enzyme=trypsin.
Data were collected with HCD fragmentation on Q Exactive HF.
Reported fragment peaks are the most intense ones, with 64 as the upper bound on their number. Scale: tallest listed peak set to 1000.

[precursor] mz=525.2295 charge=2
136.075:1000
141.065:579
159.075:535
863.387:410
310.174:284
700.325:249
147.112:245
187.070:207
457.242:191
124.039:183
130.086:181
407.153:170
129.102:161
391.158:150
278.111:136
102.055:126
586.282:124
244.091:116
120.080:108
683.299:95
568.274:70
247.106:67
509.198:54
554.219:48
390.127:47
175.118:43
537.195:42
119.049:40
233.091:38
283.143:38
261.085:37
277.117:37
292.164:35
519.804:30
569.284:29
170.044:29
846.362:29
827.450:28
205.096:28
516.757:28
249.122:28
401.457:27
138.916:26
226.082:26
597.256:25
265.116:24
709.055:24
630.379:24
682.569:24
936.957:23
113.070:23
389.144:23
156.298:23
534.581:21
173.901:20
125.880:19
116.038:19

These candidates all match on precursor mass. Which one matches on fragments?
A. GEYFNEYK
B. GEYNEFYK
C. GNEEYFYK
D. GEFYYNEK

B fits best. Matched b and y ions: 5 for A, 7 for B, 3 for C and 3 for D.

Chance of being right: 90%
Fragment matches: 136.075 -> immonium Y, 159.075 -> a2, 863.387 -> y6, 310.174 -> y2, 700.325 -> y5, 147.112 -> y1, 187.070 -> b2, 457.242 -> y3, 130.086 -> y1-NH3, 407.153 -> internal EYN, 129.102 -> y1-H2O, 391.158 -> internal NEF, 278.111 -> internal YN, 102.055 -> immonium E, 586.282 -> y4, 244.091 -> internal NE, 120.080 -> immonium F, 683.299 -> y5-NH3, 568.274 -> y4-H2O, 554.219 -> internal YNEF, 277.117 -> internal EF, 292.164 -> y2-H2O, 846.362 -> y6-NH3, 249.122 -> internal EF-CO, 226.082 -> internal NE-H2O, 389.144 -> internal EYN-H2O